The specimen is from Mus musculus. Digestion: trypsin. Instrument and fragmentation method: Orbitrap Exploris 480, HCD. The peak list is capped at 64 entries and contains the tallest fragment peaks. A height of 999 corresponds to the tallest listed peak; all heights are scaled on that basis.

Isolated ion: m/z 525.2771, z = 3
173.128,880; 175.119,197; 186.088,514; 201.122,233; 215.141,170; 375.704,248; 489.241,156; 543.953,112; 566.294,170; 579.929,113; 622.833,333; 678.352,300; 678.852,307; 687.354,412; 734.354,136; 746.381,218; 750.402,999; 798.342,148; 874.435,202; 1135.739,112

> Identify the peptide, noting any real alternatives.
#1 SLELEKQKEDAQR [0.99]

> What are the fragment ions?
y1 175.119 | y4 489.241 | y6 746.381 | y7 874.435 | y9^2+ 566.294 | y10^2+ 622.833 | y11^2+ 687.354 | b2 201.122 | y11-H2O^2+ 678.352 | y11-NH3^2+ 678.852 | a2 173.128

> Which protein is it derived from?
Intersectin-1 (Itsn1, Q9Z0R4), residues 638 to 650.

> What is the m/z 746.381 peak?
For m/z 746.381, the assignment is y6: the last 6 residues (KEDAQR), charge 1+.